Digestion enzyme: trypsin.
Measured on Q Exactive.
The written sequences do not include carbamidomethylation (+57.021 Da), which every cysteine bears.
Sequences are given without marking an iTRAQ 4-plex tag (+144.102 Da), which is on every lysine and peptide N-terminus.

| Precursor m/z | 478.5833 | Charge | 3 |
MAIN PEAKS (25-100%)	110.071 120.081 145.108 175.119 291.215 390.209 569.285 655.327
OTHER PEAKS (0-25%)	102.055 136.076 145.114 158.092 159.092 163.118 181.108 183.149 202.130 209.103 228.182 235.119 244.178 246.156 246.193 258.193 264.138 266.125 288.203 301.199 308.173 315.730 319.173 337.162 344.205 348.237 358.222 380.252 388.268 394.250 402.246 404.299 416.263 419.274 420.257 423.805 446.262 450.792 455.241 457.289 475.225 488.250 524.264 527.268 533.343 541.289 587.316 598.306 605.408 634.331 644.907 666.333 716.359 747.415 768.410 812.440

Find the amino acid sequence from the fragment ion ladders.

In neutral form, the 3+ precursor at m/z 478.5833 has a mass of 1432.728 Da.

Stepping through the y ions from the C-terminus, beginning from water plus a proton (19.018):
y1 175.119: +156.101 = R
y3 319.173: +144.054 = a gap, perhaps G + S
y4 390.209: +71.036 = A
y5 527.268: +137.059 = H
y6 598.306: +71.038 = A
y7 655.327: +57.021 = G
y8 768.410: +113.083 = L/I
Between the last y ion and the whole peptide (MH+): 665.33 = a stretch that the mass alone does not identify

b ions: N-terminus first, starting mass one proton (1.007):
b1 308.173: +307.166 = Y with the terminal +144.10
b2 455.241: +147.068 = F
b3 569.285: +114.044 = N
b4 666.333: +97.048 = P

Sequence with mass gaps: YFNPLGAHA{144.054}R. L = Leu or Ile.

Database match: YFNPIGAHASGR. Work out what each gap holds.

144.054 = SG (calculated 144.053)
Calculated mass 1432.733 Da; observed 1432.728 Da.

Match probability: 0.99
Peaks accounted for: {"y1 +R": 175.119, "y3 +SG": 319.173, "y4 +A": 390.209, "y5 +H": 527.268, "y5(2+)": 264.138, "y6 +A": 598.306, "y7 +G": 655.327, "y8 +I": 768.410, "b1 +Y": 308.173, "b2 +F": 455.241, "b3 +N": 569.285, "b4 +P": 666.333, "y1-17": 158.092, "a3": 541.289, "AH-28 internal": 181.108, "AH internal": 209.103, "GAH internal": 266.125, "GAHA internal": 337.162, "immonium H": 110.071, "immonium F": 120.081, "immonium Y": 136.076, "tag ion": 145.108}